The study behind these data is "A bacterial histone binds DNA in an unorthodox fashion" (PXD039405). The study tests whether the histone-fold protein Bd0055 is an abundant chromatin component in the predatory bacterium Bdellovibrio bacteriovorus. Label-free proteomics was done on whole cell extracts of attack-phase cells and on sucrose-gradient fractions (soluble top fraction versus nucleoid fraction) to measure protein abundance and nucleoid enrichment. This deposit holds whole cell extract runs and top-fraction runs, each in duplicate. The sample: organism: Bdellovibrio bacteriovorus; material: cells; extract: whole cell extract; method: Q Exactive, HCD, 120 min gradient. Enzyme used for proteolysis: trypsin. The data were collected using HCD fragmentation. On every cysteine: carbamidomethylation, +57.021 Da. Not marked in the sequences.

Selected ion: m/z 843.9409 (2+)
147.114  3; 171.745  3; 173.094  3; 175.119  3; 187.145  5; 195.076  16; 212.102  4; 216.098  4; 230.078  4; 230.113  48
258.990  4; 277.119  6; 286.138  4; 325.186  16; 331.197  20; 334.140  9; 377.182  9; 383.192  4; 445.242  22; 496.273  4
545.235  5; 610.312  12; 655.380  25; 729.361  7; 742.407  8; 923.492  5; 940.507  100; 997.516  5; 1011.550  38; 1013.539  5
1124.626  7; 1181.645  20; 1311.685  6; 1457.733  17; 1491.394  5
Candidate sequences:
* TQFEGLAPTSPINPSK	very high
PTMs: none
Elemental formula: C75H119N19O25
Error: +2.8 ppm
Matched intensity: 80%
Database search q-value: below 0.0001
Organism: Bdellovibrio bacteriovorus
Residues the ladder does not order: T1-Q2, P8-T9, P11-I12, P14-S15
Interpreted peaks:
y1+	147.11
y3+	331.20
y4+	445.24
y6+	655.38
y7+	742.41
y9+	940.51
y10+	1011.55
y11+	1124.63
y12+	1181.65
b2+	230.11
b3+	377.18
y9-NH3+	923.49
b2-H2O+	212.10
b5-H2O+	545.24
b7-H2O+	729.36
int FE	277.12
int PTS	286.14
int PIN	325.19
int FEG	334.14
int PTSP	383.19
int PTSPI	496.27